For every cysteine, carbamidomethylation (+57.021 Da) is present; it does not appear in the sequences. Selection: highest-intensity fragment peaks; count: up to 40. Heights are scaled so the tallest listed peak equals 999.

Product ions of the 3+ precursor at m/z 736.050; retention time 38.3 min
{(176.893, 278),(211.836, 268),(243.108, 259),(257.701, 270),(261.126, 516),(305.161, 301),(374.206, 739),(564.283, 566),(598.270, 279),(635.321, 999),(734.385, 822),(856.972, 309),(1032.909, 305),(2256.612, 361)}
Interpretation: M(+15.99)LLLADMDVVNQLVAGGQFR
Estimated confidence: fairly high
Modified residues: oxidation on M1
Elemental formula: C96H160N26O29S2
Share of listed intensity explained: 67%
Cleavages seen: 5 of 19
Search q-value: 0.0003
Precursor neutral mass: 2205.128 Da
Peak identities: y5 = 564.283, y6 = 635.321, y7 = 734.385, b2 = 261.126, b3 = 374.206, y2-NH3 = 305.161, NQ internal = 243.108

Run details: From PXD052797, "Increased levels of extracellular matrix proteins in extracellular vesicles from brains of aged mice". Organism(s): Mus musculus. Conditions of this sample: strain: C57BL/6J; material: brain extracellular vesicles. The peptides come from proteins digested with trypsin. Measured on Q Exactive HF.